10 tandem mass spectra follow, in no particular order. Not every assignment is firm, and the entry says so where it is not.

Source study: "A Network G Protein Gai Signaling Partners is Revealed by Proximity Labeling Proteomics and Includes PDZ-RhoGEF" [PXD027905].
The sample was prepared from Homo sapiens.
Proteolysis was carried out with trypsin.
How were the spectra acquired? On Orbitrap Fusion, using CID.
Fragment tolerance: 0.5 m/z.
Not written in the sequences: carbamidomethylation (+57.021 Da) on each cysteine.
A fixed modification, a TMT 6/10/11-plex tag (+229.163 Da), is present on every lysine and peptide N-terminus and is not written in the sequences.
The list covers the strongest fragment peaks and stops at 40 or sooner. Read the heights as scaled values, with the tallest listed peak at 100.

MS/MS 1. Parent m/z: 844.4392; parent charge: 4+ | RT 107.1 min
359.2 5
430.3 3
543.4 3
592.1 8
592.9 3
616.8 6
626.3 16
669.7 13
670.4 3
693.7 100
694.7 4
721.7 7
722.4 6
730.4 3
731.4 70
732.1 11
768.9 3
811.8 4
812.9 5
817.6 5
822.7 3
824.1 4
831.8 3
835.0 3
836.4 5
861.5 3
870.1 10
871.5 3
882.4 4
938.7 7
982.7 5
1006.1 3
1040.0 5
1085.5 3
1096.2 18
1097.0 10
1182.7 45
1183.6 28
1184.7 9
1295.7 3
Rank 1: KETGFVESAESDHMAIPGGNQSVLAPSR isolated at M+2
Estimated probability: 0.90
Calculated mass: 3371.7185 Da
Matched intensity: 68%
Peak identities:
ion	m/z
y3	359.2
y4	430.3
y5	543.4
y11	1085.5
y12	1182.7
y13	1295.7
b3	817.6
b10²⁺	768.9
b12²⁺	870.1
b14³⁺	669.7
b15³⁺	693.7
b16²⁺	1096.2
b16³⁺	731.4
y12 M+1	1183.6

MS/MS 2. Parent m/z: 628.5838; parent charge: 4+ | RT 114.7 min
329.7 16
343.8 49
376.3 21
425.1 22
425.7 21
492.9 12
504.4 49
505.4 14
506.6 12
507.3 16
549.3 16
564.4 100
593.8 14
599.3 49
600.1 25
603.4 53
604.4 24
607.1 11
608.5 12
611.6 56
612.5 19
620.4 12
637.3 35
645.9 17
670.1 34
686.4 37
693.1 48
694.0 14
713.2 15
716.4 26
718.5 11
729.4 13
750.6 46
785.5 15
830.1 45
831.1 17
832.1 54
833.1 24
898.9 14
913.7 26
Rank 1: TMSHYYDYPSIAHLVQK
Estimated probability: 0.99
Calculated mass: 2510.3034 Da
Error: +1.1 ppm
Matched intensity: 74%
Peak identities:
ion	m/z
y1	376.3
y2	504.4
y3	603.4
y4	716.4
y9²⁺	611.6
y10²⁺	693.1
y11²⁺	750.6
y12²⁺	832.1
y13²⁺	913.7
b3	549.3
b4	686.4
b4²⁺	343.8
b7²⁺	564.4
b8²⁺	645.9
b12²⁺	830.1
b13²⁺	898.9
b13³⁺	599.3
b15³⁺	670.1
b11-H2O²⁺	785.5
b14³⁺ or b8-H2O²⁺	637.3
y2 M+1	505.4
y3 M+1	604.4

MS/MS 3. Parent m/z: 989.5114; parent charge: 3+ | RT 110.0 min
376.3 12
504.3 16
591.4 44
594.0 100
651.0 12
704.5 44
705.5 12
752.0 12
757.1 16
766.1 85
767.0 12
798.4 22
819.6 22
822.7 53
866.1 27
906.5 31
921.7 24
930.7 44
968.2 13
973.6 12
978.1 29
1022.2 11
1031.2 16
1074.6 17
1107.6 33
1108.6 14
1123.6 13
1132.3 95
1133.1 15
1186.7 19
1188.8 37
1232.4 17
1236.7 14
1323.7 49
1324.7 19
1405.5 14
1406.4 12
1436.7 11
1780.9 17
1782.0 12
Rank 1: RAELVCLN(deam)NTEISENSSDLSQK
Estimated probability: 0.90
Calculated mass: 2965.5068 Da
Error: +1.9 ppm
Matched intensity: 88%
Peak identities:
ion	m/z
y1	376.3
y2	504.3
y3	591.4
y4	704.5
y5	819.6
y6	906.5
y8	1107.6
y9	1236.7
y10	1323.7
y11	1436.7
y14	1780.9
b5	798.4
b8	1186.7
b8²⁺	594.0
b9²⁺	651.0
b11²⁺	766.1
b12²⁺	822.7
b13²⁺	866.1
b14²⁺	930.7
b16²⁺	1031.2
b17²⁺	1074.6
b18²⁺	1132.3
b19²⁺	1188.8
b20²⁺	1232.4
b11-H2O²⁺	757.1
b14-H2O²⁺	921.7
b16-H2O²⁺	1022.2
y4 M+1	705.5
y8 M+1	1108.6
y10 M+1	1324.7
y14 M+1	1782.0

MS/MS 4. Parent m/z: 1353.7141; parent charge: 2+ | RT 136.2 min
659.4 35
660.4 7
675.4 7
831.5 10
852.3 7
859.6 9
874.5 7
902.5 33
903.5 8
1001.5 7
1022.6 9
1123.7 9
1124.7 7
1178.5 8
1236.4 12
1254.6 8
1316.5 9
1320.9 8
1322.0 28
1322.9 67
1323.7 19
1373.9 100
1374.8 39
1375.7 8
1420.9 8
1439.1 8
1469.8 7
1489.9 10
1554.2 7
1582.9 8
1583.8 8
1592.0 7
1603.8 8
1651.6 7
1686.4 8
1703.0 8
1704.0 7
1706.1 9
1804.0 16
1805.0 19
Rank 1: GDWSVGAPGGVQEITYTVPADK isolated at M+1
Estimated probability: 0.90
Calculated mass: 2704.4114 Da
Matched intensity: 33%
Peak identities:
ion	m/z
y4	659.4
y6	859.6
y7	1022.6
y8	1123.7
y15	1804.0
b4	675.4
b6	831.5
b7	902.5
b13	1469.8
b14	1582.9
a7	874.5
y4 M+1	660.4
b7 M+1	903.5
y8 M+1	1124.7
b14 M+1	1583.8
y15 M+1	1805.0

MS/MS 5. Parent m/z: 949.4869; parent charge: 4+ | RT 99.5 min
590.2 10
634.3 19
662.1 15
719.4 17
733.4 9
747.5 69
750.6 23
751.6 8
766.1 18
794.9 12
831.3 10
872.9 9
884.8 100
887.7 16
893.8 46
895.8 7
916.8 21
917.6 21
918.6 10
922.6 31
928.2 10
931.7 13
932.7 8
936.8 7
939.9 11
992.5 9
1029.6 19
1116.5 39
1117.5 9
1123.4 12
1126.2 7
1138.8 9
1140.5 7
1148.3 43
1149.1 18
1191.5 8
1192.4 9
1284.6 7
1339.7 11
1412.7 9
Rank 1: DQPDGSSLSPAQSPSQSQPPAASSLREPGLESK isolated at M+1
Estimated probability: 0.90
Calculated mass: 3792.9172 Da
Matched intensity: 54%
Peak identities:
ion	m/z
y15²⁺	884.8
y17²⁺	992.5
y17³⁺	662.1
y20²⁺	1148.3
y20³⁺	766.1
y21²⁺	1191.5
y21³⁺	794.9
y24²⁺	1339.7
y24³⁺	893.8
y25³⁺	922.6
b8	1029.6
b9	1116.5
b11	1284.6
b12	1412.7
b13²⁺	750.6
b9 M+1	1117.5

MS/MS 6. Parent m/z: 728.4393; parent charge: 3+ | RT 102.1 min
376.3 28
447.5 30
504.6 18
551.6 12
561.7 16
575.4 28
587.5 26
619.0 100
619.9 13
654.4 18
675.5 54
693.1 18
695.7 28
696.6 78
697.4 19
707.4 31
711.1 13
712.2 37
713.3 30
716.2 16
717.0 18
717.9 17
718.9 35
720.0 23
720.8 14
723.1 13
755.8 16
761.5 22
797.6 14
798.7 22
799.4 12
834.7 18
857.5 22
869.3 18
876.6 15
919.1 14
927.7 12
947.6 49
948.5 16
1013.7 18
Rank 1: KPPLLNN(deam)ADSVQAK
Estimated probability: 0.75
Next best: KPPLLN(deam)NADSVQAK 0.20
Localization is not certain.
Peak identities for the leading candidate:
ion	m/z
y1	376.3
y2	447.5
y3	575.4
y5	761.5
y7	947.6
b1	587.5
b5²⁺	504.6
b6²⁺	561.7
b7²⁺	619.0
b8²⁺	654.4
b9²⁺	712.2
b10²⁺	755.8
b12²⁺	869.3
y11-H2O²⁺	693.1
y6 or b4-H2O	876.6
y7 M+1	948.5

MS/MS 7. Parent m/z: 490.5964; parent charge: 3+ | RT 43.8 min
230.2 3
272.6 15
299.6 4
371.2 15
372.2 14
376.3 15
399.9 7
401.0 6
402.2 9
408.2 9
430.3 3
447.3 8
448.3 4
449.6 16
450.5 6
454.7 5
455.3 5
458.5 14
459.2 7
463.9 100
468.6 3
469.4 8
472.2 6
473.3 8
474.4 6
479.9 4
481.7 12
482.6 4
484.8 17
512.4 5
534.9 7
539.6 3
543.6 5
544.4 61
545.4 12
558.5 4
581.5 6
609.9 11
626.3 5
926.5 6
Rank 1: GDSHN(deam)GQPAK
Estimated probability: 0.98
Calculated mass: 1468.7676 Da
Error: -0.2 ppm
Matched intensity: 64%
Peak identities:
ion	m/z
y1	376.3
y2	447.3
y3	544.4
y3²⁺	272.6
y8²⁺	534.9
b2	402.2
b4	626.3
b5²⁺	371.2
b6²⁺	399.9
b7	926.5
b7²⁺	463.9
b8²⁺	512.4
y2-NH3	430.3
b7-H2O²⁺	454.7
p-H2O³⁺	484.8
y3 M+1	545.4

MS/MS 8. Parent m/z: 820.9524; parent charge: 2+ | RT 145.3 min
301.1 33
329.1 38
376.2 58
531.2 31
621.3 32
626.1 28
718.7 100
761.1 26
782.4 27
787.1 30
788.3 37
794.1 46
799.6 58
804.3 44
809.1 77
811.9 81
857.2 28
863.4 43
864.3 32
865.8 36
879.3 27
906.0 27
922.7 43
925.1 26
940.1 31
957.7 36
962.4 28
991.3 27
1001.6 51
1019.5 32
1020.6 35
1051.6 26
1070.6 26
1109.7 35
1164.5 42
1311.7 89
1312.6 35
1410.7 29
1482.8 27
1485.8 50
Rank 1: VMEETLSYLLGR isolated at M+1
Estimated probability: 0.50
Next best: something else 0.50
Peak identities:
ion	m/z
y5	621.3
y8	922.7
y9	1051.6
y11	1311.7
b1	329.1
b7	1019.5
a1	301.1
p-H2O²⁺	811.9
y11 M+1	1312.6

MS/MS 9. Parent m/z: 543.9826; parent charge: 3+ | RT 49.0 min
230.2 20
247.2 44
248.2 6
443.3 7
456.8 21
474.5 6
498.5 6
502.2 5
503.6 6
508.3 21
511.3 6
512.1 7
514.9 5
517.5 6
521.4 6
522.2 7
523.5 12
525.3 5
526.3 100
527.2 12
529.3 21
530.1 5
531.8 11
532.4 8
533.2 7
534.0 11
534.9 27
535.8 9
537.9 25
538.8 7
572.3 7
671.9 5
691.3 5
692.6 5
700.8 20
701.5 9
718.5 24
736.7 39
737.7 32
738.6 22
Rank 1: GTGIAAQTAGIAAAAR isolated at M+1
Estimated probability: 0.45
Next best: something else 0.55
Peak identities:
ion	m/z
y8 or b6	700.8
p-H2O³⁺	537.9

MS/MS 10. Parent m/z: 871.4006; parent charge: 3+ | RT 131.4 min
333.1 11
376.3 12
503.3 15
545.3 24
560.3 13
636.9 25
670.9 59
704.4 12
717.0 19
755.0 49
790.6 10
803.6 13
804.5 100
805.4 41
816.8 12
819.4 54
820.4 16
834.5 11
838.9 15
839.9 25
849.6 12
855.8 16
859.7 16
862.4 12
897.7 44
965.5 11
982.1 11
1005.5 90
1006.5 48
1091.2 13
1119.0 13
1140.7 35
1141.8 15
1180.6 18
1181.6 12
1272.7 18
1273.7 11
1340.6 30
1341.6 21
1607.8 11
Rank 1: EWPYCSQCPAVWN(deam)GSGAVSAR
Estimated probability: 0.99
Calculated mass: 2611.1787 Da
Error: +0.5 ppm
Matched intensity: 77%
Peak identities:
ion	m/z
y3	333.1
y5	503.3
y6	560.3
y8	704.4
y9	819.4
y10	1005.5
y13	1272.7
y13²⁺	636.9
y14²⁺	717.0
b2	545.3
b5	965.5
b7	1180.6
b8	1340.6
b8²⁺	670.9
b10²⁺	755.0
b11	1607.8
b11²⁺	804.5
b12²⁺	897.7
b17²⁺	1091.2
b18²⁺	1140.7
y9 M+1	820.4
y10 M+1	1006.5
b7 M+1	1181.6
y13 M+1	1273.7
b8 M+1	1341.6